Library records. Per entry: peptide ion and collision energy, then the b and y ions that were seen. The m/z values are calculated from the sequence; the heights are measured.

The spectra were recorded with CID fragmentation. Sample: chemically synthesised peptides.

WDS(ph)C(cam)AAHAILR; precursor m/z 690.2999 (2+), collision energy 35
288.203 21 y2
302.114 9 b2
305.195 2 y5^2
340.714 4 y6^2
376.232 2 y7^2
401.287 27 y3
454.641 4 b7^2
456.248 49 y8^2
469.112 11 b3
472.324 65 y4
539.747 100 y9^2
546.702 6 b9^2
597.260 16 y10^2
603.244 12 b10^2
609.383 78 y5
629.143 3 b4
680.420 35 y6
700.180 2 b5
751.457 25 y7
908.276 20 b7
911.488 77 y8
979.313 10 b8
1078.486 6 y9
1092.397 16 b9
1193.513 2 y10
1205.481 16 b10

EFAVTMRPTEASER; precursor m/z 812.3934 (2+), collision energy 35
277.118 3 b2
304.162 3 y2
348.155 6 b3
391.194 2 y3
462.231 35 y4
538.761 6 y9^2
589.285 5 y10^2
591.273 2 y5
638.819 3 y11^2
674.338 8 y12^2
692.321 2 y6
725.338 3 b13^2
747.872 100 y13^2
789.374 61 y7
835.413 18 b7
1033.514 5 b9
1162.556 40 b10
1233.593 6 b11
1320.625 8 b12
1449.668 31 b13

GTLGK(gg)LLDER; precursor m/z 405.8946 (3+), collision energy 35
159.076 11 b2
175.119 2 y1
210.098 2 y3^2
266.640 20 y4^2
272.160 6 b3
286.164 4 b5^2
304.162 25 y2
323.182 11 y5^2
329.182 15 b4
342.706 16 b6^2
399.248 8 b7^2
419.188 80 y3
444.251 5 y6^2
456.761 5 b8^2
472.762 69 y7^2
529.304 100 y8^2
532.273 37 y4
571.320 8 b5
645.357 8 y5
684.404 10 b6
797.488 1 b7

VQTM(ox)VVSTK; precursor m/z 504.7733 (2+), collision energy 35
147.113 1 y1
228.134 29 b2
248.160 2 y2
329.182 4 b3
335.193 23 y3
391.210 3 y7^2
434.261 9 y4
455.239 19 y8^2
476.217 4 b4
533.329 6 y5
575.286 5 b5
674.354 10 b6
680.365 9 y6
761.386 1 b7
781.412 100 y7
862.434 4 b8
909.471 2 y8

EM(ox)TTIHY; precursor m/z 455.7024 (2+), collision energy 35
182.081 19 y1
277.085 6 b2
317.663 1 y5^2
319.140 100 y2
365.165 10 b6^2
378.133 2 b3
391.181 4 y6^2
432.224 82 y3
533.272 94 y4
592.265 3 b5
634.320 72 y5
729.324 11 b6

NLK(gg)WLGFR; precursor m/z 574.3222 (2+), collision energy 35
175.119 9 y1
228.134 3 b2
246.650 3 y4^2
322.187 17 y2
328.679 2 b4^2
339.690 4 y5^2
379.209 88 y3
385.221 1 b5^2
413.732 2 b6^2
460.759 41 y6^2
470.272 62 b3
487.266 8 b7^2
492.293 44 y4
517.301 97 y7^2
656.351 24 b4
678.372 100 y5
769.436 53 b5
826.457 11 b6
920.510 33 y6
973.525 15 b7
1033.594 1 y7

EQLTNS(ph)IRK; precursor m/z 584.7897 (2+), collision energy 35
258.108 26 b2
292.152 5 y4^2
303.214 29 y2
349.173 3 y5^2
371.193 21 b3
399.697 15 y6^2
416.298 43 y3
456.239 100 y7^2
472.240 24 b4
511.737 57 b8^2
520.268 37 y8^2
583.296 2 y4
697.339 26 y5
753.281 11 b6
798.387 50 y6
866.366 5 b7
911.471 36 y7
1022.467 22 b8

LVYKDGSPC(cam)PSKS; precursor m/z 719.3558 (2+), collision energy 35
213.160 3 b2
234.145 3 y2
376.223 7 b3
382.203 3 b7^2
410.187 3 y8^2
418.230 35 y4
467.700 4 y9^2
504.318 7 b4
510.745 3 b9^2
531.748 10 y10^2
559.271 3 b10^2
578.260 13 y5
602.787 3 b11^2
613.280 100 y11^2
619.345 28 b5
662.814 28 y12^2
666.834 23 b12^2
675.313 52 y6
676.366 22 b6
762.345 13 y7
763.398 33 b7
819.367 38 y8
934.393 67 y9
1020.482 58 b9
1062.488 22 y10
1204.567 17 b11
1225.552 26 y11

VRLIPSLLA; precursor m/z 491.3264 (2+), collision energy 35
203.139 3 y2
390.261 5 b7^2
441.792 3 y8^2
446.803 100 b8^2
482.345 15 b4
500.308 8 y5
666.430 1 b6
779.514 19 b7